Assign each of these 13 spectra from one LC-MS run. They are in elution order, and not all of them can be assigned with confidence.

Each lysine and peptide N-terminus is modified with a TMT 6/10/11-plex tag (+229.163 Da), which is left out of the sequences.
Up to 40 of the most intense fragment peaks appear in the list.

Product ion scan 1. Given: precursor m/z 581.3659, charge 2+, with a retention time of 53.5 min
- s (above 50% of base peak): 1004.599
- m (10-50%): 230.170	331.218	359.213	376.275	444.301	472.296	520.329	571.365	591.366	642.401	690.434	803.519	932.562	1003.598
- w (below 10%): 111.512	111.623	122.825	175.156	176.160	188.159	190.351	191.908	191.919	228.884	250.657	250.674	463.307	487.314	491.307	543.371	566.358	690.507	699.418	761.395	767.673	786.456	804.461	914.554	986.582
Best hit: EIVAGSK
Probability correct: 99%
Calculated mass: 1160.7171 Da | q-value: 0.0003 | From protein: Probable nitronate monooxygenase (BWR10_10110, A0A171J788) | Order not fixed by the main ion series: none
Peak assignments: 230.170 (cleaved tag); 331.218 (a1); 359.213 (b1); 376.275 (y1); 444.301 (a2); 463.307 (y2); 472.296 (b2); 520.329 (y3); 543.371 (a3); 571.365 (b3); 591.366 (y4); 642.401 (b4); 690.434 (y5); 699.418 (b5); 786.456 (b6); 803.519 (y6)

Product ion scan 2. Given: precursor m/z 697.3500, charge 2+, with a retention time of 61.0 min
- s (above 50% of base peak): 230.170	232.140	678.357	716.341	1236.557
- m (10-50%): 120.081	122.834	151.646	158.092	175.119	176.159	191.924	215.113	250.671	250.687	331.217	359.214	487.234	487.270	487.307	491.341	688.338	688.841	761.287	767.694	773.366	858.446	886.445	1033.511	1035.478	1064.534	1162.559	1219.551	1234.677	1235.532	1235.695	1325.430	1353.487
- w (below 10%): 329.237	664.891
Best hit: EQNDGIFEGR
Probability correct: 99%
Calculated mass: 1392.6836 Da | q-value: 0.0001 | Order not fixed by the main ion series: N3-D4
Peak assignments: 120.081 (immonium F); 158.092 (y1-NH3); 175.119 (y1); 215.113 (y2-NH3); 230.170 (cleaved tag); 232.140 (y2); 331.217 (a1); 359.214 (b1); 487.270 (b2); 678.357 (y6); 688.338 (precursor-H2O^2+); 688.841 (precursor-NH3^2+); 716.341 (b4); 773.366 (b5); 858.446 (a6); 886.445 (b6); 1033.511 (b7); 1035.478 (y9); 1162.559 (b8)

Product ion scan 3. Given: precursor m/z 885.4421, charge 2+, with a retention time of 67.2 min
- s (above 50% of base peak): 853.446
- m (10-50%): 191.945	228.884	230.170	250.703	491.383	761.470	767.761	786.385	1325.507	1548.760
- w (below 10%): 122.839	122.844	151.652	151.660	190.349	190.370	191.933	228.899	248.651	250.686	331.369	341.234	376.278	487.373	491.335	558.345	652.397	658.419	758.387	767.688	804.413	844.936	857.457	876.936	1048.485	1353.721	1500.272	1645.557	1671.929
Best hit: NTLMDEDM(ox)AQK
Probability correct: 90%
Calculated mass: 1768.8741 Da | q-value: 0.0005 | From protein: DNA-directed RNA polymerase subunit beta' (rpoC, A0A508ZAW6) | Order not fixed by the main ion series: N1-L3, M4-D5, E6-D7, M8-Q10
Peak assignments: 230.170 (cleaved tag); 376.278 (y1); 558.345 (b3); 804.413 (b5); 853.446 (precursor-CH4SO^2+); 876.936 (precursor-NH3^2+); 1048.485 (b7)

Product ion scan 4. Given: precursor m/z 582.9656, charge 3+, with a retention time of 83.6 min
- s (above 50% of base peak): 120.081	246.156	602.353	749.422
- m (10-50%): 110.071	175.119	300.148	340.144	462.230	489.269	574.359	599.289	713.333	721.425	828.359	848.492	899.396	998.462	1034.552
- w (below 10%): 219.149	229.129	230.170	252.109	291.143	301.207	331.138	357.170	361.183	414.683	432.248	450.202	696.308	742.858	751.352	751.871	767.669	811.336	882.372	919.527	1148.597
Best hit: AMGLFVADNHTDAR
Probability correct: 99%
Calculated mass: 1745.8722 Da | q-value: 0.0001 | Order not fixed by the main ion series: none
Peak assignments: 110.071 (immonium H); 120.081 (immonium F); 175.119 (y1); 229.129 (y2-NH3); 230.170 (cleaved tag); 246.156 (y2); 252.109 (NH internal); 291.143 (y5-H2O^2+); 300.148 (y5^2+); 301.207 (b1); 357.170 (y6^2+); 361.183 (y3); 414.683 (y7^2+); 432.248 (b2); 450.202 (y8^2+); 462.230 (y4); 489.269 (b3); 574.359 (a4); 599.289 (y5); 602.353 (b4); 696.308 (y6-NH3); 713.333 (y6); 721.425 (a5); 742.858 (b12-NH3^2+); 749.422 (b5); 811.336 (y7-NH3); 828.359 (y7); 848.492 (b6); 882.372 (y8-NH3); 899.396 (y8); 919.527 (b7); 998.462 (y9); 1034.552 (b8); 1148.597 (b9)

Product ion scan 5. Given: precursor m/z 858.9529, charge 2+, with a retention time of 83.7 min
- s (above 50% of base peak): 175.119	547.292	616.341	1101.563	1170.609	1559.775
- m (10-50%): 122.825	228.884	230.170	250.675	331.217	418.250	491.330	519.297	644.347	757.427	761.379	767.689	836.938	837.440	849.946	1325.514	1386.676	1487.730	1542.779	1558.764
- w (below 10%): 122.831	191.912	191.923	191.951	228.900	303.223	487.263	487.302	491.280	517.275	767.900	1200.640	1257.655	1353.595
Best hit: TSEPLTGADVGIGDR
Probability correct: 99%
Calculated mass: 1715.8893 Da | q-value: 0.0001 | Order not fixed by the main ion series: T6-D9, I12-D14
Peak assignments: 175.119 (y1); 230.170 (cleaved tag); 303.223 (a1); 331.217 (b1); 418.250 (b2); 517.275 (y5); 519.297 (a3); 547.292 (b3); 616.341 (y6); 644.347 (b4); 757.427 (b5); 849.946 (precursor-H2O^2+); 1101.563 (b9); 1170.609 (y12); 1200.640 (b10); 1257.655 (b11); 1386.676 (y14); 1542.779 (b14)

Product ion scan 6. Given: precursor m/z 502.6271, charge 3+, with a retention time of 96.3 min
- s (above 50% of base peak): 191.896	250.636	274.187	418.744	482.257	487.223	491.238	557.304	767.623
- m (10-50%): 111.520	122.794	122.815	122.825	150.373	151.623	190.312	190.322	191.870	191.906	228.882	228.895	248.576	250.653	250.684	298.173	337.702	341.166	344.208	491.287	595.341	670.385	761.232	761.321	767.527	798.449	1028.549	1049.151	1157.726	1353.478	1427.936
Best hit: DHLLQLPADVR
Probability correct: 99%
Calculated mass: 1504.8565 Da | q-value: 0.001 | Order not fixed by the main ion series: D1-H2, P7-D9, V10-R11
Peak assignments: 274.187 (y2); 298.173 (b3^2+); 418.744 (b5^2+); 482.257 (b2); 557.304 (y5); 595.341 (b3); 670.385 (y6); 798.449 (y7)

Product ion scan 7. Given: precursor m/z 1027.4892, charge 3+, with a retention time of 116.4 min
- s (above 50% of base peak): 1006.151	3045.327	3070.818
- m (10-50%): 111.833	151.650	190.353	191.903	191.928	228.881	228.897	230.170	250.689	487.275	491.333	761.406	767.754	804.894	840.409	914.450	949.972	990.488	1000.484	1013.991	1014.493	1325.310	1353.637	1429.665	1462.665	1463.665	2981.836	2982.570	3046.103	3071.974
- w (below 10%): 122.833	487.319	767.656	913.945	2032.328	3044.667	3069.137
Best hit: MADDETTKEEAFAEPM(ox)AFGTAGMR
Probability correct: 40%
Other contenders: MADDETTKEEAFAEPMAFGTAGM(ox)R (prob. 20%); anything else (prob. 40%)
Peak assignments for the leading candidate: 230.170 (cleaved tag); 804.894 (b10^2+); 840.409 (b11^2+); 913.945 (b12^2+); 914.450 (b12^2+ isotope); 990.488 (y10-CH4SO); 1006.151 (precursor-CH4SO^3+); 1013.991 (b14^2+); 1014.493 (b14^2+ isotope)

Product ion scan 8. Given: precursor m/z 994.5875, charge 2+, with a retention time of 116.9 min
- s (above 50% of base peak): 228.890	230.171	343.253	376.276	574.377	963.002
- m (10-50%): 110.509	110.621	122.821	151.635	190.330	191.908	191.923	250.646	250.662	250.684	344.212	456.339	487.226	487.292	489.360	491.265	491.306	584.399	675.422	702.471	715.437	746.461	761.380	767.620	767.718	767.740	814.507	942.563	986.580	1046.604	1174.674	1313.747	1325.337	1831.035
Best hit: IIQMVQTAQATPTK
Probability correct: 99%
Calculated mass: 1987.1542 Da | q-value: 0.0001 | Order not fixed by the main ion series: T7-Q9, P12-T13
Peak assignments: 230.171 (cleaved tag); 343.253 (b1); 376.276 (y1); 456.339 (b2); 574.377 (y3); 584.399 (b3); 675.422 (y4); 715.437 (b4); 746.461 (y5); 814.507 (b5); 942.563 (b6); 1046.604 (y8); 1174.674 (y9); 1313.747 (b10)

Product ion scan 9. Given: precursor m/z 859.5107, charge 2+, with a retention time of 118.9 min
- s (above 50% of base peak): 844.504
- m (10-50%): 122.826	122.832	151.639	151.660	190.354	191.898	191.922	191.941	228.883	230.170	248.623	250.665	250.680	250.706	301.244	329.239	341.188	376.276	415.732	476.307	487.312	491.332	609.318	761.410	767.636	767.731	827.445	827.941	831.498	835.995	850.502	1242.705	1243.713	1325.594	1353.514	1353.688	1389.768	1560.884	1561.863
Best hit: VFPGSVAGPAMVK
Probability correct: 90%
Calculated mass: 1717.0002 Da | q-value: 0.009 | From protein: Bifunctional 2-keto-4-hydroxyglutarate aldolase/2-keto-3-deoxy-6-phosphogluconate aldolase (BWR10_00240, A0A2A5L2L1) | Order not fixed by the main ion series: P3-A7, G8-V12
Peak assignments: 230.170 (cleaved tag); 301.244 (a1); 329.239 (b1); 376.276 (y1); 476.307 (b2); 831.498 (y6); 850.502 (precursor-H2O^2+); 1242.705 (y11); 1243.713 (y11 isotope); 1389.768 (y12)

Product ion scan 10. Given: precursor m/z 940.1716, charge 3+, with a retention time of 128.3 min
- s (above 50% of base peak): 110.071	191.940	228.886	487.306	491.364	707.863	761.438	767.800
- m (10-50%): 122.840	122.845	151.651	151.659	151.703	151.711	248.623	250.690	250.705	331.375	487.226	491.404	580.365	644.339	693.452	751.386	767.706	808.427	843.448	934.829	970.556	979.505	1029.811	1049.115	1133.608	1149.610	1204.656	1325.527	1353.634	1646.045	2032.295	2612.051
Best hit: NISGYTNLGHQSLAYNYLGFK
Probability correct: 90%
Calculated mass: 2817.4856 Da | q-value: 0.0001 | Order not fixed by the main ion series: N1-N7, L8-G9, H10-Q11, N16-Y17, G19-K21
Peak assignments: 110.071 (immonium H); 580.365 (y3); 693.452 (y4); 707.863 (b11^2+); 751.386 (b12^2+); 843.448 (b14^2+); 970.556 (y6); 979.505 (b7); 1133.608 (y7); 1149.610 (b9); 1204.656 (y8)

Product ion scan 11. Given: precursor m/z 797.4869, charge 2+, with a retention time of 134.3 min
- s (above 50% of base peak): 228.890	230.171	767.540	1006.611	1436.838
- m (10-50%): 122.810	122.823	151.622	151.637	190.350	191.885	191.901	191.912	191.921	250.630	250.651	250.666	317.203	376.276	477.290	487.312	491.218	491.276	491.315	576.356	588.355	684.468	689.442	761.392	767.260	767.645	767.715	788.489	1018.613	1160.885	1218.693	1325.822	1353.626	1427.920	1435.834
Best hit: STGLGLFLAEK
Probability correct: 99%
Calculated mass: 1592.9543 Da | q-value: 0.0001 | Order not fixed by the main ion series: T2-L4, G5-F7, A9-E10
Peak assignments: 230.171 (cleaved tag); 317.203 (b1); 376.276 (y1); 487.312 (y2-H2O); 576.356 (y3); 588.355 (b4); 689.442 (y4); 1006.611 (y7); 1018.613 (b8); 1218.693 (b10)

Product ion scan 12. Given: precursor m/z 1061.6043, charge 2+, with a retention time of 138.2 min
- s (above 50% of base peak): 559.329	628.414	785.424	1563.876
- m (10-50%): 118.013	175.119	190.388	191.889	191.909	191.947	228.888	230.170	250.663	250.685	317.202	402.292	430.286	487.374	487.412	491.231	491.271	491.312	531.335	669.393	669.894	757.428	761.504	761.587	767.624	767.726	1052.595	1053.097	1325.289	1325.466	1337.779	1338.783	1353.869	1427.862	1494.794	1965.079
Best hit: SIEPEPPISVTDGGLILR
Probability correct: 90%
Calculated mass: 2121.1884 Da | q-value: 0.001 | Order not fixed by the main ion series: P4-E5, P6-D12, G13-L17
Peak assignments: 175.119 (y1); 230.170 (cleaved tag); 317.202 (b1); 402.292 (a2); 430.286 (b2); 531.335 (a3); 559.329 (b3); 628.414 (y6); 669.393 (y13^2+); 669.894 (y13^2+ isotope); 757.428 (a5); 785.424 (b5); 1052.595 (precursor-H2O^2+); 1053.097 (precursor-NH3^2+); 1337.779 (y13); 1338.783 (y13 isotope); 1494.794 (b12); 1563.876 (y15)

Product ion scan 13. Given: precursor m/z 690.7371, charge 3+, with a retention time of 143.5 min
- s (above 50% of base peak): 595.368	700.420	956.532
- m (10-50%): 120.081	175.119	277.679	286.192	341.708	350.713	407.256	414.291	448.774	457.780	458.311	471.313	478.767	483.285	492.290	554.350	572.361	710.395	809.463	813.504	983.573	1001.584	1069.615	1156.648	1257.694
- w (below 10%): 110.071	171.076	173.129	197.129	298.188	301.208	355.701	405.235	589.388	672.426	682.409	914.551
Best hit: AIGTQLTSIFVDHGLLR
Probability correct: 99%
Calculated mass: 2069.1836 Da | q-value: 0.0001 | From protein: GMP synthase [glutamine-hydrolyzing] (guaA, O85192) | Order not fixed by the main ion series: G14-L16
Peak assignments: 110.071 (immonium H); 120.081 (immonium F); 175.119 (y1); 298.188 (y5^2+); 301.208 (b1); 355.701 (y6^2+); 405.235 (y7^2+); 414.291 (b2); 458.311 (y4); 471.313 (b3); 478.767 (y8^2+); 554.350 (b4-H2O); 572.361 (b4); 595.368 (y5); 672.426 (a5); 682.409 (b5-H2O); 700.420 (b5); 710.395 (y6); 809.463 (y7); 813.504 (b6); 914.551 (b7); 956.532 (y8); 983.573 (b8-H2O); 1001.584 (b8); 1069.615 (y9); 1156.648 (y10); 1257.694 (y11)

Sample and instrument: Organism: Lacticaseibacillus rhamnosus. Enzyme used for proteolysis: trypsin. Fragmentation | HCD.